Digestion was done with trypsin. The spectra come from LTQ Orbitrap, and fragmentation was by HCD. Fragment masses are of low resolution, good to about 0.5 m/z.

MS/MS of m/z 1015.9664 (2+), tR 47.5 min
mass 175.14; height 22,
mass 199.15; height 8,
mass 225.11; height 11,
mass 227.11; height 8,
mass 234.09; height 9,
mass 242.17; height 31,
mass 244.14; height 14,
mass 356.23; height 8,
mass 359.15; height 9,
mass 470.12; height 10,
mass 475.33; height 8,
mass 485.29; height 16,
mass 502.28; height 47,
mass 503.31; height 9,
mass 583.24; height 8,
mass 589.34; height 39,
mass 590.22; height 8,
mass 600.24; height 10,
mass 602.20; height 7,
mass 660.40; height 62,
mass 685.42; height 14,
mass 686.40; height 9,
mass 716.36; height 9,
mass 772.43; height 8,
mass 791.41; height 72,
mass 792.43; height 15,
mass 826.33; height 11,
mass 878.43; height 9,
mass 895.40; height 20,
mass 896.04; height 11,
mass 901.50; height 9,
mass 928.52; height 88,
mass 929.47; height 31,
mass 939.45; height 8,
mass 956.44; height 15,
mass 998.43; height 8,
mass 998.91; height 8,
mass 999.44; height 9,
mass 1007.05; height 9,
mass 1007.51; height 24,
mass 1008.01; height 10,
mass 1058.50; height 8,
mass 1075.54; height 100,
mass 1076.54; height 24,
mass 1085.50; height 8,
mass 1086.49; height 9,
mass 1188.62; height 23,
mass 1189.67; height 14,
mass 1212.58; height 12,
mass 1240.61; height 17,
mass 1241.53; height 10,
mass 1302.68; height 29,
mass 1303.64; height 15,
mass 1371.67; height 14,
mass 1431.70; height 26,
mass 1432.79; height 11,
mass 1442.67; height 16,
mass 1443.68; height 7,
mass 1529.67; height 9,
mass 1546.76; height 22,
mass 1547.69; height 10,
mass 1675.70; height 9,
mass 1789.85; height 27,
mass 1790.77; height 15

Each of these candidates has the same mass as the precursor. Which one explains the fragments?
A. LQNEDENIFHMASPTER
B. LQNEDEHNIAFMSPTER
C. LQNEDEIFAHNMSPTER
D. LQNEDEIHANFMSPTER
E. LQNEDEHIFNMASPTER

The answer is A. The b and y ions that match come to 25 for A, 19 for B, 18 for C, 19 for D and 23 for E.

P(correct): 0.99
Fragment assignments: y(1) +R 175.14, y(4) +PTE 502.28, y(5) +S 589.34, y(6) +A 660.40, y(7) +M 791.41, y(8) +H 928.52, y(9) +F 1075.54, y(10) +I 1188.62, y(11) +N 1302.68, y(12) +E 1431.70, y(12)++ 716.36, y(13) +D 1546.76, y(14) +E 1675.70, y(15) +N 1789.85, y(15)++ 895.40, b(2) +LQ 242.17, b(3) +N 356.23, b(4) +E 485.29, b(5) +D 600.24, b(8) +ENI 956.44, b(10) +FH 1240.61, b(11) +M 1371.67, b(12) +A 1442.67, b(13) +S 1529.67, y(9)-NH3 1058.50, b(2)-NH3 225.11, b(5)-NH3 583.24, b(7)-NH3 826.33, b(8)-NH3 939.45, b(9)-H2O 1085.50, b(9)-NH3 1086.49, a(10) 1212.58, precursor-H2O++ 1007.05, y(4) isotope 503.31, y(5) isotope 590.22, y(7) isotope 792.43, y(8) isotope 929.47, y(9) isotope 1076.54, y(10) isotope 1189.67, b(10) isotope 1241.53, y(11) isotope 1303.64, y(12) isotope 1432.79, b(12) isotope 1443.68, y(13) isotope 1547.69, y(15) isotope 1790.77